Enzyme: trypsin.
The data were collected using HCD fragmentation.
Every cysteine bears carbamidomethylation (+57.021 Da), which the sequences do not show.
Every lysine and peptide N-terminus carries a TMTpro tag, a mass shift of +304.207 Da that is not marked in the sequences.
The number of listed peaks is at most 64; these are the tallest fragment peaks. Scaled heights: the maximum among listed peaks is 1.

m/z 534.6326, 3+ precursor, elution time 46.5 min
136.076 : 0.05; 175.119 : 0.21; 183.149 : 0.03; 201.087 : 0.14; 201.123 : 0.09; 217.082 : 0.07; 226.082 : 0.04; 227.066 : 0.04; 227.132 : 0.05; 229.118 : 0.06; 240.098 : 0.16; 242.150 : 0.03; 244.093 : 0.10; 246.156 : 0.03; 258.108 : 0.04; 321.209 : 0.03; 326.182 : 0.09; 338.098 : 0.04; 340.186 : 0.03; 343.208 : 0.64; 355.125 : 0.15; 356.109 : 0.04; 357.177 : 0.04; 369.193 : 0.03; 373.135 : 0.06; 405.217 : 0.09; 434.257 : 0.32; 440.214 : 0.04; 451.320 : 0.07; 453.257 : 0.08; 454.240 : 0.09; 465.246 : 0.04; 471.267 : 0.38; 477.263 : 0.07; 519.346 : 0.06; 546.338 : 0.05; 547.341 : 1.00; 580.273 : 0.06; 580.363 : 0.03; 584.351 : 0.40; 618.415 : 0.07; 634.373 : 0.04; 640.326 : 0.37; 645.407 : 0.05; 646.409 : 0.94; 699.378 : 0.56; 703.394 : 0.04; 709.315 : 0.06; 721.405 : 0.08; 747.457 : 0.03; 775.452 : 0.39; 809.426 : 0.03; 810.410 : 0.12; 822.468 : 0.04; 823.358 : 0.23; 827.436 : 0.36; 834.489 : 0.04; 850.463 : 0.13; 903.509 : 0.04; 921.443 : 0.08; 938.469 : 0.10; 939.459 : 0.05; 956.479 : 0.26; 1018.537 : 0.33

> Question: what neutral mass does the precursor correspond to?
1600.876 Da [(m/z − 1.00728) × 3].

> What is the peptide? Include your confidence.
* ELVEQDIQPAR, secure

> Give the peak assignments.
175.119 [y1] | 246.156 [y2] | 343.208 [y3] | 471.267 [y4] | 584.351 [y5] | 699.378 [y6] | 827.436 [y7] | 956.479 [y8] | 434.257 [b1] | 547.341 [b2] | 646.409 [b3] | 775.452 [b4] | 903.509 [b5] | 1018.537 [b6] | 326.182 [y3-NH3] | 453.257 [y4-H2O] | 454.240 [y4-NH3] | 809.426 [y7-H2O] | 810.410 [y7-NH3] | 405.217 [y7-H2O^2] | 938.469 [y8-H2O] | 939.459 [y8-NH3] | 519.346 [a2] | 618.415 [a3] | 747.457 [a4] | 201.123 [internal VE-CO] | 229.118 [internal VE] | 240.098 [internal EQ-H2O] | 242.150 [internal IQ] | 244.093 [internal QD] | 258.108 [internal EQ] | 355.125 [internal EQD-H2O] | 357.177 [internal VEQ] | 373.135 [internal EQD]